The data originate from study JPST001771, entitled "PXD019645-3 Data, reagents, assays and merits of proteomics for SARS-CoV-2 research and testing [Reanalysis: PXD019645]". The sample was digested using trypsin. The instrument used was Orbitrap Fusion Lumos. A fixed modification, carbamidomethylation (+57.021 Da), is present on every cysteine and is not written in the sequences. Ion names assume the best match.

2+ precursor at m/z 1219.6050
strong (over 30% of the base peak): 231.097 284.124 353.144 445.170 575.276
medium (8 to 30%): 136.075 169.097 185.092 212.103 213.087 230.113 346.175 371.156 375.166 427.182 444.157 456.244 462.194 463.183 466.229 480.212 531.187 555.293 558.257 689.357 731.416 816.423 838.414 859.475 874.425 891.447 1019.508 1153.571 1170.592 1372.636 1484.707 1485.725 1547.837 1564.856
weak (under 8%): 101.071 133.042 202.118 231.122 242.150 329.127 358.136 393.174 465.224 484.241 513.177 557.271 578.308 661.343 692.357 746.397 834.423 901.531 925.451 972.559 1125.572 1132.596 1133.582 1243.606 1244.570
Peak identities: 101.071 is a1; 133.042 is imm(C(cam)); 136.075 is imm(Y); 169.097 is internal PA; 202.118 is a2; 212.103 is b2-H2O; 213.087 is b2-NH3; 230.113 is b2; 231.097 is y2; 242.150 is internal IQ; 284.124 is internal PAD; 329.127 is internal CPA; 371.156 is internal PADS; 375.166 is b3-H2O; 393.174 is b3; 462.194 is b4-H2O; 463.183 is b4-NH3; 480.212 is b4; 484.241 is internal PADSI; 555.293 is internal PALLC; 575.276 is b5-H2O; 661.343 is b13-NH3(2+); 689.357 is b6-NH3; 816.423 is b7-H2O; 834.423 is b7; 874.425 is b8-NH3; 891.447 is b8; 1153.571 is b11-NH3; 1170.592 is b11; 1547.837 is b15-NH3; 1564.856 is b15
Candidate: QTYSIIQGAAHPALLCPADSIPD
Reliability: good, 90%
Elemental formula: C107H168N28O35S
Monoisotopic mass: 2437.1948 Da
Mass error: +0.3 ppm
Explained intensity: 59%
Neutral mass: 2437.195 Da